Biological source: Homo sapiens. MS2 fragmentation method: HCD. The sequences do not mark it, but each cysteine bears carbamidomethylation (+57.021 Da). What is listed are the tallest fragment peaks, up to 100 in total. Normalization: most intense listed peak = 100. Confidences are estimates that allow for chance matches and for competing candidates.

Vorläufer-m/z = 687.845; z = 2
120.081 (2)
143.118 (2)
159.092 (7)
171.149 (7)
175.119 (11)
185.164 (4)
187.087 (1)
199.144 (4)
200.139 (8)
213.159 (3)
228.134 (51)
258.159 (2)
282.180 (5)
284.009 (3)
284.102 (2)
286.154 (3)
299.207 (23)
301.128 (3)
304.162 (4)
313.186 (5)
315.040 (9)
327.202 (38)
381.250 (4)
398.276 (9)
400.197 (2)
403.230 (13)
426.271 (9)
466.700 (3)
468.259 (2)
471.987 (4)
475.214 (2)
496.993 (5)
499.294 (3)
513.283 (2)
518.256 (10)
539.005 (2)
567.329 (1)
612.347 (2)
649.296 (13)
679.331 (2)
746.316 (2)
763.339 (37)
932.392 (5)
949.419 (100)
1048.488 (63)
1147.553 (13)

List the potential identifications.
GGIVVWNMDVER - 99%

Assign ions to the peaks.
159.092 = Imm-W; 171.149 = internal VV-CO; 175.119 = y1; 185.164 = internal IV-CO; 199.144 = internal VV; 200.139 = a3; 213.159 = internal IV; 228.134 = b3; 286.154 = y2-H2O; 299.207 = a4; 301.128 = internal WN; 304.162 = y2; 327.202 = b4; 398.276 = a5; 400.197 = internal VWN; 403.230 = y3; 426.271 = b5; 466.700 = y7-NH3 2+; 475.214 = y7 2+; 518.256 = y4; 612.347 = b6; 649.296 = y5; 679.331 = prec-NH3 2+; 746.316 = y6-NH3; 763.339 = y6; 932.392 = y7-NH3; 949.419 = y7; 1048.488 = y8; 1147.553 = y9

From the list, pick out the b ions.
b3, b4, b5 and b6.

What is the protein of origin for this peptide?
WD repeat and FYVE domain-containing protein 2 (WDFY2, Q96P53), residues 264 to 275.

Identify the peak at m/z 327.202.
Identity of m/z 327.202: b4 - the first 4 residues (GGIV), charge 1+.

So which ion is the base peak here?
The ion y7 accounts for m/z 949.419: the last 7 residues (WNMDVER), charge 1+.